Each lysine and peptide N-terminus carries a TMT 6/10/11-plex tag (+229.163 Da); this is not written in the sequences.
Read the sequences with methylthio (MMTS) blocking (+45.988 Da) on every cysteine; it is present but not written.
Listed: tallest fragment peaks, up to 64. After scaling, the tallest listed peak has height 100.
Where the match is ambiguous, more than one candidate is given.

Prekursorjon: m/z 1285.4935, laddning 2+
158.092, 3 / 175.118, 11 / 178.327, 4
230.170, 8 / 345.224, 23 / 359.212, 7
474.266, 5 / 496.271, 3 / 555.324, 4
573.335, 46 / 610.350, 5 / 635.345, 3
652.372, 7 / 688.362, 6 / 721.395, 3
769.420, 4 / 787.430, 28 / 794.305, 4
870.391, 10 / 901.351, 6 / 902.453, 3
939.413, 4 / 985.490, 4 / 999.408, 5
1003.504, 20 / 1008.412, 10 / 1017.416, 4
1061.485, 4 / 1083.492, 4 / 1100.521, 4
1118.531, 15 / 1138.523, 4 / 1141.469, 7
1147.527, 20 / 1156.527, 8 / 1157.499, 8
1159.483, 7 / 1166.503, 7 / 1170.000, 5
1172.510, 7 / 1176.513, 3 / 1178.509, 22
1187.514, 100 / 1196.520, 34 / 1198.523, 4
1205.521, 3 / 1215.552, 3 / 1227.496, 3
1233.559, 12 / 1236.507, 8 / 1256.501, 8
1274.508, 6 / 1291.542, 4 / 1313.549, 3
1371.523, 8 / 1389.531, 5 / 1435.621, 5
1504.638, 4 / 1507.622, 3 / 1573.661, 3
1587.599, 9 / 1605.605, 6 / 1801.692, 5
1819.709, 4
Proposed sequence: EHRCS[Phospho]S[Phospho]SDDDTDVDVEGLR
Match confidence: likely
Runners-up: EHRCS[Phospho]SS[Phospho]DDDTDVDVEGLR [unlikely]; EHRCS[Phospho]SSDDDT[Phospho]DVDVEGLR [unlikely]
Same sequence; the site is what is uncertain.
Ions assigned under the best match: y1-NH3 = 158.092, y1 = 175.118, intact tag = 230.170, y3 = 345.224, b1 = 359.212, y4 = 474.266, b2 = 496.271, y5-H2O = 555.324, y5 = 573.335, b3-NH3 = 635.345, b3 = 652.372, y6 = 688.362, y7-H2O = 769.420, y7 = 787.430, b5-H3PO4 = 870.391, y8 = 902.453, y9-H2O = 985.490, y9 = 1003.504, y10-H2O = 1100.521, y10 = 1118.531, y11-H2O = 1215.552, y11 = 1233.559, prec-H3PO4^2 = 1236.507, y13 = 1435.621, y14-H3PO4 = 1504.638

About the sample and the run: Species: Mus musculus. Sample conditions: strain: C57BL/6J; material: quadriceps muscle; extract: TiO2 phosphopeptide enrichment (acetyl-lysine flow-through); sex: female; mixed groups: young, aged, aged + Corylin, pooled reference. The proteins were cleaved with trypsin. The measurements were made on Orbitrap Fusion Lumos.